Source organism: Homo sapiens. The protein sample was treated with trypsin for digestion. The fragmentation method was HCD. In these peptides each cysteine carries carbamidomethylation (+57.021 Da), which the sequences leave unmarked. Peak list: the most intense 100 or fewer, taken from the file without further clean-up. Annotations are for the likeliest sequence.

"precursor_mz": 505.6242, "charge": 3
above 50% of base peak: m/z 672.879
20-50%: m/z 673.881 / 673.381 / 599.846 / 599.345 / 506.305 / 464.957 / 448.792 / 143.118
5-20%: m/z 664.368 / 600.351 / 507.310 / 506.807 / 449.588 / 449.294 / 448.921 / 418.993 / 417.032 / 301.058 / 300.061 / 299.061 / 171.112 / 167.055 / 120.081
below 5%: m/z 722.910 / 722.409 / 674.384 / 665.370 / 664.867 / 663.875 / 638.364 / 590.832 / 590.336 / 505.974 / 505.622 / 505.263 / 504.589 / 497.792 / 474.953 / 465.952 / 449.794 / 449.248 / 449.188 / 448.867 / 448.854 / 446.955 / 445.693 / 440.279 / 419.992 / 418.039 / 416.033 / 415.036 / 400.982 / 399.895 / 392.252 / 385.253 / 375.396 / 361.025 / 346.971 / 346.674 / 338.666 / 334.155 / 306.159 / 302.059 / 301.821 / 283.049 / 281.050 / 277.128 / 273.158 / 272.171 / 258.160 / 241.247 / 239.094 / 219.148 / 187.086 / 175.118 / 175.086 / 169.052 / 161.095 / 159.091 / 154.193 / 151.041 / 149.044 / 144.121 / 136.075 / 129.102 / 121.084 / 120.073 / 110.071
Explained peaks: 175.118 is y1, 272.171 is y2, 385.253 is y3, 392.252 is y6 2+, 448.792 is y7 2+, 599.345 is y9 2+, 672.879 is y10 2+, 448.921 is y10 3+, 722.409 is y11 2+, 171.112 is b2, 440.279 is y7-NH3 2+, 497.792 is y8-NH3 2+, 590.336 is y9-H2O 2+, 590.832 is y9-NH3 2+, 663.875 is y10-H2O 2+, 664.368 is y10-NH3 2+, 143.118 is a2, 505.622 is precursor 3+, 306.159 is int. FW-CO, 334.155 is int. FW, 120.081 is imm(F), 159.091 is imm(W), 121.084 is imm(F) isotope, 144.121 is a2 isotope, 599.846 is y9 2+ isotope, 600.351 is y9 2+ 2nd isotope, 664.867 is y10-NH3 2+ isotope, 665.370 is y10-NH3 2+ 2nd isotope, 673.381 is y10 2+ isotope, 673.881 is y10 2+ 2nd isotope, 674.384 is y10 2+ 3rd isotope, 722.910 is y11 2+ isotope
First choice: AVFWDIKNRLPR
ID confidence: 0.99
Formula: C71H111N21O16 | Mass error: -0.7 ppm | Bond coverage: 8 of 11 | Taxon: Homo sapiens | Neutral mass: 1513.851 Da | Order taken from the database: W4-D5, K7-R9